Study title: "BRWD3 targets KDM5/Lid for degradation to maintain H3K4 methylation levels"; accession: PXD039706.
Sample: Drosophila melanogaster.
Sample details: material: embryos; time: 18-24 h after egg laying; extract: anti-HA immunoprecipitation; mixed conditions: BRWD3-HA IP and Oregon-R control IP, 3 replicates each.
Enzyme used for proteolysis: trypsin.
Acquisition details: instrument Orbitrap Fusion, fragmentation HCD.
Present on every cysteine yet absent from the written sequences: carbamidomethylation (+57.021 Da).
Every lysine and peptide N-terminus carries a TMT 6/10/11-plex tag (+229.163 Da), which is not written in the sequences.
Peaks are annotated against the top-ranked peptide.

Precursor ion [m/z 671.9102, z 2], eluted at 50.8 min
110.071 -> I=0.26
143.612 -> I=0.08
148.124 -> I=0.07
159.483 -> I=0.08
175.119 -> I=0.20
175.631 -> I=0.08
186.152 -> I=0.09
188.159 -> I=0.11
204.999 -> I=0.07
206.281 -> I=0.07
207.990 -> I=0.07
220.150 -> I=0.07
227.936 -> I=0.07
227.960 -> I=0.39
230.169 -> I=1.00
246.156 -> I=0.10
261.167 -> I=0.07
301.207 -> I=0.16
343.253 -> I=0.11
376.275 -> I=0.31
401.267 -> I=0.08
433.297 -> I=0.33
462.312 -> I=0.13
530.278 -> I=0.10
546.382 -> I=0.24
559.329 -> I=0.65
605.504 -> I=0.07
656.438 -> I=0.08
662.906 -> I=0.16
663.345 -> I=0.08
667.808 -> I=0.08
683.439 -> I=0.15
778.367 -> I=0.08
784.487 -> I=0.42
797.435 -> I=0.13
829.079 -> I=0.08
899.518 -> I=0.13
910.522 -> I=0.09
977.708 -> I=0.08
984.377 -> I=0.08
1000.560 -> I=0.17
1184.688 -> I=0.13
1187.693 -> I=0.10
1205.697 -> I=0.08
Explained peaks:
immonium H	110.071
intact tag	230.169
b1+	343.253
y1+	376.275
y2+	433.297
y3+	546.382
b3+	559.329
parent-H2O++	662.906
y4+	683.439
y5+	784.487
b5+	797.435
y6+	899.518
b6+	910.522
y7+	1000.560
Rank 1: LTN[Deamidated]THLGK
Chance of being right: 99%
Other possibilities: none close
PTMs: deamidation on N3
Chemical formula: C54[13C]8H105N13[15N]2O17
Error: +2.7 ppm
Share of listed intensity explained: 58%
Bonds covered: 7 of 7
Neutral mass: 1341.806 Da